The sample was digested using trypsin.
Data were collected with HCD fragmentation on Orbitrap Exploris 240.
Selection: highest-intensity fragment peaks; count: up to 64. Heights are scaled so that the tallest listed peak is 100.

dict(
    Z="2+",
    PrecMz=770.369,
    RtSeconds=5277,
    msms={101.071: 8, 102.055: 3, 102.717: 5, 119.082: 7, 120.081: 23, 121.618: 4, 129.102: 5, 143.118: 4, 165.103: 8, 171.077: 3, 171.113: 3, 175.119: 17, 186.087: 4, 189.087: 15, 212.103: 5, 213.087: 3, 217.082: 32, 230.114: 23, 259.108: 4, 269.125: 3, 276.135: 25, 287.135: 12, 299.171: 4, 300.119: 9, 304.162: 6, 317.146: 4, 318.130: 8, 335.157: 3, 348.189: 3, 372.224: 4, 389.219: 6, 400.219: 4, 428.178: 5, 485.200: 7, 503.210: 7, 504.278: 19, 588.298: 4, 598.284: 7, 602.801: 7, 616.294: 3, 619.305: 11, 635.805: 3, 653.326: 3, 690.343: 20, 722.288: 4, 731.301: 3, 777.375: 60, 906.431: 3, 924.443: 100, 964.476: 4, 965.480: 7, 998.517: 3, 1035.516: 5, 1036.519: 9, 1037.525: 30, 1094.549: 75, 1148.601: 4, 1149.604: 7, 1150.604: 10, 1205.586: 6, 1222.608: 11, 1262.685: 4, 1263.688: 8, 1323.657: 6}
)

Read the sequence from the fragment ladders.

Precursor m/z 770.369 at 2+ works out to 1538.723 Da neutral mass.

y series, read from the C-terminus, beginning at water plus a proton (19.018):
y1 175.119: +156.101 = R
y2 304.162: +129.043 = E
y4 504.278: +200.116 = maybe L/I + S, or T + V; order not shown
y5 619.305: +115.027 = D
y6 690.343: +71.038 = A
y7 777.375: +87.032 = S
y8 924.443: +147.068 = F
y9 1037.525: +113.082 = L/I
y10 1094.549: +57.024 = G
y11 1222.608: +128.059 = Q
y12 1323.657: +101.049 = T
The whole peptide (MH+) lies 216.07 above the last y ion, matching maybe C + L/I, or D + T, or E + S; order not shown

Series: b; read from: N-terminus; start: a proton (1.007):
b2 217.082: +216.075 = maybe C + L/I, or D + T, or E + S; order not shown
b3 318.130: +101.048 = T
b5 503.210: +185.080 = maybe A + N, or G + Q; order not shown
b6 616.294: +113.084 = L/I

What the steps support is <216.075>TQGLFSAD<200.116>ER; they leave the rest open. Leu and Ile weigh the same, so both are written L.

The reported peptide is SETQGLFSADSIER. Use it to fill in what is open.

216.075 Da is SE, whose residues add up to 216.075.
200.116 Da is SI, whose residues add up to 200.116.
Peptide mass: 1538.721 Da (calculated).

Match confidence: 0.99
Assignments: 924.44 -> y8, 1094.55 -> y10, 777.38 -> y7, 217.08 -> b2, 1037.53 -> y9, 230.11 -> int TQ, 120.08 -> immonium F, 690.34 -> y6, 504.28 -> y4, 175.12 -> y1, 189.09 -> a2, 287.14 -> y2-NH3, 1222.61 -> y11, 619.31 -> y5, 300.12 -> b3-H2O, 318.13 -> b3, 101.07 -> immonium Q, 602.80 -> y11-H2O²⁺, 503.21 -> b5, 598.28 -> b6-H2O, 485.20 -> b5-H2O, 304.16 -> y2, 1323.66 -> y12, 1205.59 -> y11-NH3, 428.18 -> b4-H2O, 212.10 -> int TQ-H2O, 299.17 -> int QGL, 400.22 -> y3-NH3, 186.09 -> int QG, 588.30 -> a6, 143.12 -> int GL-CO, 653.33 -> y12-H2O²⁺, 348.19 -> int LFS, 906.43 -> y8-H2O, 616.29 -> b6, 171.11 -> int GL, 102.06 -> immonium E